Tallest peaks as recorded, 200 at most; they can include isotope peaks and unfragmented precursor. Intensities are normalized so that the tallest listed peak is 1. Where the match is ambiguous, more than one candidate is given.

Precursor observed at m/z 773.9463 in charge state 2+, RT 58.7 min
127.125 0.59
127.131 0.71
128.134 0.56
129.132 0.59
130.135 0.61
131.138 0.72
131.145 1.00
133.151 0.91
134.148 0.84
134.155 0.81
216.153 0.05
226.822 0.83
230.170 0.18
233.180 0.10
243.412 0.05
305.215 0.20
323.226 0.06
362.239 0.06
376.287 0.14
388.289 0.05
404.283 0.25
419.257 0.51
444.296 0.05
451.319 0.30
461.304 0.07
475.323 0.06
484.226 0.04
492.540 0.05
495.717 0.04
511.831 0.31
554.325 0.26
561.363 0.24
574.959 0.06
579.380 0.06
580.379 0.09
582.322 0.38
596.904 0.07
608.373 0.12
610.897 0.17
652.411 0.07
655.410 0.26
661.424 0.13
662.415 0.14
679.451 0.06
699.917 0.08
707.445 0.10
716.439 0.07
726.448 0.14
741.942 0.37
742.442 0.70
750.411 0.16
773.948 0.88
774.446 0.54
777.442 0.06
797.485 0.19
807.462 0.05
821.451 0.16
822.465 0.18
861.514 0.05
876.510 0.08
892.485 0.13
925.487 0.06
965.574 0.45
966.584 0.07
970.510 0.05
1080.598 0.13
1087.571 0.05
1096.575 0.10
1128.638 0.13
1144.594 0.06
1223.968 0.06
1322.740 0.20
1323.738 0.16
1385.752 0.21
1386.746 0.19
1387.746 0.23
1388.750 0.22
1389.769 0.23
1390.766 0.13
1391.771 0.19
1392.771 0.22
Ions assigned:
mz,ion
451.32,y1 +K(tmtpro)
655.41,y3 +GF
726.45,y4 +A
797.49,y5 +A
965.57,y7 +PA
1128.64,y8 +Y
419.26,b1 +(tmtpro)-N
582.32,b2 +Y
750.41,b4 +PA
821.45,b5 +A
892.49,b6 +A
1096.58,b8 +GF
580.38,y2-H2O
554.33,a2
773.95,p^2
305.22,intact tag
127.13,tag reporter
127.13,tag reporter
128.13,tag reporter
129.13,tag reporter
130.14,tag reporter
131.14,tag reporter
131.15,tag reporter
133.15,tag reporter
134.15,tag reporter
134.16,tag reporter
774.45,p^2 M+1
966.58,y7 M+1
Likeliest peptide: (tmtpro)-NYPAAAGFK(tmtpro) (prob. 99%)
Mods: a TMTpro tag on the N-terminus and a TMTpro tag on K9
Formula: C60[13C]14H113N13[15N]4O18
Mass error: -1.3 ppm
Backbone bonds with an ion: 6 of 8
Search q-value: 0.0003
Protein match: Cell wall surface anchor family protein (Bd1334, Q6MNC5)
Precursor neutral mass: 1545.878 Da

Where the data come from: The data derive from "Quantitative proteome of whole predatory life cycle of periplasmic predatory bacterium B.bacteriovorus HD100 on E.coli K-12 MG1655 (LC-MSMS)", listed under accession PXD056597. This sample is of Bdellovibrio bacteriovorus HD100 origin. The sample was digested using trypsin. The instrument in this experiment was Orbitrap Fusion Lumos.